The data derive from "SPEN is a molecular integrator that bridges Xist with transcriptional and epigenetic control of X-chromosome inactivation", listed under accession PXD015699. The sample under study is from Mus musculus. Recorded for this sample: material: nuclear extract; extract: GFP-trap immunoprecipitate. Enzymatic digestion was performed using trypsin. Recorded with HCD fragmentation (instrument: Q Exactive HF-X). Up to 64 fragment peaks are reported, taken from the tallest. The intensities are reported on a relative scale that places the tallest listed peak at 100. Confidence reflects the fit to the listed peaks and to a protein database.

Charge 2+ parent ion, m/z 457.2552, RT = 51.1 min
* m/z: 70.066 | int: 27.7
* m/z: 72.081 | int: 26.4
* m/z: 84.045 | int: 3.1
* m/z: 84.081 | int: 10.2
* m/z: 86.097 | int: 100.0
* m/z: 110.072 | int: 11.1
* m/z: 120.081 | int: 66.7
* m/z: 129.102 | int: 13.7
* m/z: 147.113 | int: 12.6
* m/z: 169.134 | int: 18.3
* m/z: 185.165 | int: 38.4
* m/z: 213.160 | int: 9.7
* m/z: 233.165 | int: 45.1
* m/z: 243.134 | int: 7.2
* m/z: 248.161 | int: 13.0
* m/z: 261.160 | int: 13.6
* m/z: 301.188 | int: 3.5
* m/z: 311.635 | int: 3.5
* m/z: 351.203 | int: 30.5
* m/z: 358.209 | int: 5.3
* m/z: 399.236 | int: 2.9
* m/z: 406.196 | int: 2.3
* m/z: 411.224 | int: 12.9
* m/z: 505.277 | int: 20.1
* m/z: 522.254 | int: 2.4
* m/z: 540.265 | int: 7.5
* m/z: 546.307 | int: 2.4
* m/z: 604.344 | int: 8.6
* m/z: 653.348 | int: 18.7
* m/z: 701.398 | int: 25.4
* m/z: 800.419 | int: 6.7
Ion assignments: 84.045 E-H2O immonium, 84.081 K-NH3 immonium, 86.097 L/I immonium, 120.081 F immonium, 129.102 y1-H2O, 147.113 y1, 233.165 a2, 243.134 int. LE, 248.161 y2, 261.160 b2, 406.196 int. LEY, 411.224 y3, 522.254 y4-H2O, 540.265 y4, 653.348 y5, 800.419 y6
Peptide candidates: {"LFLEYTK": "99%"}
Modifications: none | Elemental formula: C45H68N8O12 | Explained intensity: 59% | Source protein: Kinetochore protein NDC80 homolog (Ndc80, Q9D0F1) | Taxon: Mus musculus | Observed mass: 912.496 Da
Apparently also in the isolation window: VLPVFGGPK/2 at m/z 457.28, with 213.160 b2, 301.188 y3, 358.209 y4, 505.277 y5, 604.344 y6, 701.398 y7